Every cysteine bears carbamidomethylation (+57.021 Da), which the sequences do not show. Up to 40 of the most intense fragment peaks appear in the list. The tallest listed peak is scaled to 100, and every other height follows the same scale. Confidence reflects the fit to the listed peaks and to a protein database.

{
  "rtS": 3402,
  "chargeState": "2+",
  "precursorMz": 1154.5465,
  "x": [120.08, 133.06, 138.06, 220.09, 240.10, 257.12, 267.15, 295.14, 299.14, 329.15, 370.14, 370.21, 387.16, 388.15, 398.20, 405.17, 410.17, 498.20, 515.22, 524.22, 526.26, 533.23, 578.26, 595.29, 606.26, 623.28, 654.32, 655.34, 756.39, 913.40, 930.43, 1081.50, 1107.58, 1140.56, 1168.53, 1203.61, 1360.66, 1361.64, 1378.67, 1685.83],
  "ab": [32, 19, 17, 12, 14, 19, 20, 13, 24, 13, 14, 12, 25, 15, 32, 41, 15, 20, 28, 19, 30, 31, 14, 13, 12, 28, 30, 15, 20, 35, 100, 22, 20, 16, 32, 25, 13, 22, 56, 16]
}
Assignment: FFDNVTNKDSPLPSNVQQGSN
Certainty: firm
Other candidates: none in contention
Mods: none | Formula: C99H150N28O36 | Monoisotopic mass: 2307.0768 Da | Mass error: +0.7 ppm | Matched intensity: 80% | Protein: TBC1 domain family member 8B (TBC1D8B, Q0IIM8) | Residues: 709-729 | Stretches of unproven order: T6-D9, P11-L12, P13-V16, Q18-G19
Peak annotations: 120.08 imm. F, 133.06 y1, 220.09 y2, 257.12 internal QQ, 267.15 a2, 295.14 b2, 299.14 internal PSN, 329.15 internal DNV, 387.16 y4-H2O, 388.15 y4-NH3, 398.20 internal PSNV, 405.17 y4, 410.17 b3, 515.22 y5-H2O, 524.22 b4, 526.26 internal PSNVQ, 533.23 y5, 595.29 a5, 606.26 b5-NH3, 623.28 b5, 654.32 internal PSNVQQ, 913.40 y9-NH3, 930.43 y9, 1081.50 b9, 1140.56 y11, 1168.53 b10, 1360.66 b12-H2O, 1361.64 b12-NH3, 1378.67 b12

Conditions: Source species: Homo sapiens. Sample details: material: bladder tissue; method: LC-MS/MS, Q Exactive HF. Spectra were acquired by HCD fragmentation.